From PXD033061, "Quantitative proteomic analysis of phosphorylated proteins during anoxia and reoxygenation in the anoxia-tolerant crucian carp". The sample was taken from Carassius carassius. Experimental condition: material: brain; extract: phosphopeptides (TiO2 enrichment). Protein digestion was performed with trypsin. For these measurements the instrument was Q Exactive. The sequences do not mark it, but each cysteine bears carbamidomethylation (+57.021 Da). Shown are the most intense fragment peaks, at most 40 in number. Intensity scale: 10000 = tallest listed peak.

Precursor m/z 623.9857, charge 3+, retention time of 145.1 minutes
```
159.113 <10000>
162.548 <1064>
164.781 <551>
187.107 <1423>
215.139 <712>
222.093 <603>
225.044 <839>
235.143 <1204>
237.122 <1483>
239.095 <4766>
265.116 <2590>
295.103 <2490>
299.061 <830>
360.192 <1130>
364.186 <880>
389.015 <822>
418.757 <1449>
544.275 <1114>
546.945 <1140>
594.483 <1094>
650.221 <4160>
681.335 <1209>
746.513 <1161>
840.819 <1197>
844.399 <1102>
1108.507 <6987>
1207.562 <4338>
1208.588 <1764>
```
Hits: {"SVITYVVTYYHYFSK": "strong, 90%"}
PTMs: none
Molecular formula: C92H128N18O24
Calculated mass: 1868.9349 Da
Error: +0.2 ppm
Neutral mass: 1868.935 Da
Fragment ions: 159.11: a2; 187.11: b2; 215.14: internal IT; 237.12: internal TY-CO; 265.12: internal TY; 364.19: y3-NH3; 544.28: y4; 681.34: y5; 844.40: y6; 1108.51: y8